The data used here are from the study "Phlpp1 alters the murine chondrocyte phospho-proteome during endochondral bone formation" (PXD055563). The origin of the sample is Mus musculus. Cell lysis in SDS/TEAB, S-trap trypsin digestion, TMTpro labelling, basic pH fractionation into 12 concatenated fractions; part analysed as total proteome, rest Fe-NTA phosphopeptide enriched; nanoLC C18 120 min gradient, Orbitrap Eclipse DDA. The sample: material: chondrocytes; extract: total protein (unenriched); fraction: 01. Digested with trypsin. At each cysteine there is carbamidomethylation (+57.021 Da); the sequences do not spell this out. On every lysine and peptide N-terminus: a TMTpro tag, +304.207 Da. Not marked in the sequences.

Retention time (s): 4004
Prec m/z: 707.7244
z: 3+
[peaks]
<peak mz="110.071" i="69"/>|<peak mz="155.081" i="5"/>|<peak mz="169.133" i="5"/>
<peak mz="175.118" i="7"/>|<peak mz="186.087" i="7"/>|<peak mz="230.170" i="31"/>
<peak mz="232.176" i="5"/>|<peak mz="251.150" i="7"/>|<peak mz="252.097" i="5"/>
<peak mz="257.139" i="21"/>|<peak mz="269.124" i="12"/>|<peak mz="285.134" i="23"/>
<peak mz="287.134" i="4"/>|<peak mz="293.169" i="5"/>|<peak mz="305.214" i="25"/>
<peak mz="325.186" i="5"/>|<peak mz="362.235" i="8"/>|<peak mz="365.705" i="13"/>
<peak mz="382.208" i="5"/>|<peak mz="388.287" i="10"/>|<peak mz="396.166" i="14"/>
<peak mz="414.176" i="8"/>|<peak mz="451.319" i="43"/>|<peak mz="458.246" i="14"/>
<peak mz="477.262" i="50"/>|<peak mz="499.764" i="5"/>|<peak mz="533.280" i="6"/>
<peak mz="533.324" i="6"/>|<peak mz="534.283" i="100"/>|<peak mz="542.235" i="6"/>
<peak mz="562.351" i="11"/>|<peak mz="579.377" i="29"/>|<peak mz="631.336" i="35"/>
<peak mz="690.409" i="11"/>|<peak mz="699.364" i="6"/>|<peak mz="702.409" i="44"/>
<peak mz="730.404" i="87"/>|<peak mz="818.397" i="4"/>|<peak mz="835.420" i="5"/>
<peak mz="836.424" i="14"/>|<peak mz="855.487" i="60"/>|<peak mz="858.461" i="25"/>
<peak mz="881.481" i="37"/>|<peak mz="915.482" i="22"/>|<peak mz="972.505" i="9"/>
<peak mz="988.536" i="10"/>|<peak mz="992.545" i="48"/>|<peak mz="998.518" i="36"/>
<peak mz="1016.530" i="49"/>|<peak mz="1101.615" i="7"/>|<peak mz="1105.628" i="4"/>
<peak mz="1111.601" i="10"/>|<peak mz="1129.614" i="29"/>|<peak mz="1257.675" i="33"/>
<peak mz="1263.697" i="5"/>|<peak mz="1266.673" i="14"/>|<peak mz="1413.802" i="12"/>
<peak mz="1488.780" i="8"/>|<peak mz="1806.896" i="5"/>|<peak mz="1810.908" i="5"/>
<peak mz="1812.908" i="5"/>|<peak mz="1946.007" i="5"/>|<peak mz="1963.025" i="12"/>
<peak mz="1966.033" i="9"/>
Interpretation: GDGPVQGTIHFEQK 99%
Modified residues: only the fixed ones
Molecular formula: C82[13C]14H151N21[15N]4O28
Precursor mass error: +0.1 ppm
Bonds covered: 12 of 13
Organism: Mus musculus
Order taken from the database: F11-E12
Fragment matches:
* 451.319 = y1
* 579.377 = y2
* 855.487 = y4
* 992.545 = y5
* 1105.628 = y6
* 1263.697 = y8
* 362.235 = b1
* 477.262 = b2
* 534.283 = b3
* 631.336 = b4
* 730.404 = b5
* 858.461 = b6
* 915.482 = b7
* 1016.530 = b8
* 1129.614 = b9
* 1266.673 = b10
* 562.351 = y2-NH3
* 690.409 = y3-H2O
* 998.518 = b8-H2O
* 1111.601 = b9-H2O
* 702.409 = a5
* 988.536 = a8
* 1101.615 = a9
* 155.081 = int GP
* 186.087 = int QG
* 251.150 = int IH
* 257.139 = int HF-CO
* 269.124 = int QGT-H2O
* 285.134 = int HF
* 287.134 = int QGT
* 325.186 = int PVQ
* 382.208 = int GPVQ
* 396.166 = int HFE-H2O
* 414.176 = int HFE
* 542.235 = int HFEQ
* 110.071 = imm. H
* 305.214 = intact tag